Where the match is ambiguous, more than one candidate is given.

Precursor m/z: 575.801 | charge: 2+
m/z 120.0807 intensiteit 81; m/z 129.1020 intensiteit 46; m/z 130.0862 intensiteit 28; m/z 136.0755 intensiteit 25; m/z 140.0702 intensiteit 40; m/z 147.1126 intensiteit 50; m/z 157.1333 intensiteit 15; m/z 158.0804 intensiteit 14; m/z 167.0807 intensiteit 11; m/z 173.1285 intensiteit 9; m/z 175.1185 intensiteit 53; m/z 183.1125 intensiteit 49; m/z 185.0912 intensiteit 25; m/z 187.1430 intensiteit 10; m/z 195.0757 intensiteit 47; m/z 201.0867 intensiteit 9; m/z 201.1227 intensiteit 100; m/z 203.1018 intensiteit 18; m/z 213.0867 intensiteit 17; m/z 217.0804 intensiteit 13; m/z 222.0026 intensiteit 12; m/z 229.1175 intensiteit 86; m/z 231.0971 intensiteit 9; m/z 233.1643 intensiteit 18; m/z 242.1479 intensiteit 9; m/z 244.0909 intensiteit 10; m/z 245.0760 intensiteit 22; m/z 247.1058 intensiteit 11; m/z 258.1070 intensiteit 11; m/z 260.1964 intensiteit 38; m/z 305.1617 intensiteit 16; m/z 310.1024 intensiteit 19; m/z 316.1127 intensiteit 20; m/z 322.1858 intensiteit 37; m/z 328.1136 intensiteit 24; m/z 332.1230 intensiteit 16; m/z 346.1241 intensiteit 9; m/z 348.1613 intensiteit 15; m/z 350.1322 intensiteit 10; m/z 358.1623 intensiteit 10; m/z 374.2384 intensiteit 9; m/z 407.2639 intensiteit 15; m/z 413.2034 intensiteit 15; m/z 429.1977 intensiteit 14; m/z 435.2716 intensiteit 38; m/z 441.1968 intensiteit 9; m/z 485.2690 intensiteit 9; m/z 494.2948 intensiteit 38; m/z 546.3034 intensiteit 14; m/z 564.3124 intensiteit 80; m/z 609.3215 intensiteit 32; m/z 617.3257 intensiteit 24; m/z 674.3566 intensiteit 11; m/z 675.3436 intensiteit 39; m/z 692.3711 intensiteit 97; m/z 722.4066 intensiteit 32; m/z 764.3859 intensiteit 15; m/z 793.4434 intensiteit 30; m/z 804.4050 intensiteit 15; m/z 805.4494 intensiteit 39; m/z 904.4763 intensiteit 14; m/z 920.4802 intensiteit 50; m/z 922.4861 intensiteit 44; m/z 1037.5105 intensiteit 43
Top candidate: LDEALDSFLK (confidence 0.99)
Chemical formula: C52H83N11O18
Calculated mass: 1149.5918 Da
Intensity explained: 43%
From protein: Intraflagellar transport protein 88 homolog (Ift88, Q61371)
Observed mass: 1149.587 Da
Assignments: 120.0807: imm F, 129.1020: y1-H2O+, 130.0862: y1-NH3+, 147.1126: y1+, 201.1227: a2+, 229.1175: b2+, 260.1964: y2+, 305.1617: y5++, 316.1127: DEA internal, 332.1230: DSF-H2O internal, 350.1322: DSF internal, 358.1623: b3+, 407.2639: y3+, 429.1977: b4+, 494.2948: y4+, 609.3215: y5+, 722.4066: y6+, 793.4434: y7+, 904.4763: y8-H2O+, 922.4861: y8+, 1037.5105: y9+

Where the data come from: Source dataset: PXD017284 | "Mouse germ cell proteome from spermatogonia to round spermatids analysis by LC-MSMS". Source organism: Mus musculus. Recorded for this sample: material: male germ cells; time: round spermatids; fraction: fraction 1. Proteolysis was carried out with trypsin. Which instrument and fragmentation? Q Exactive HF and HCD.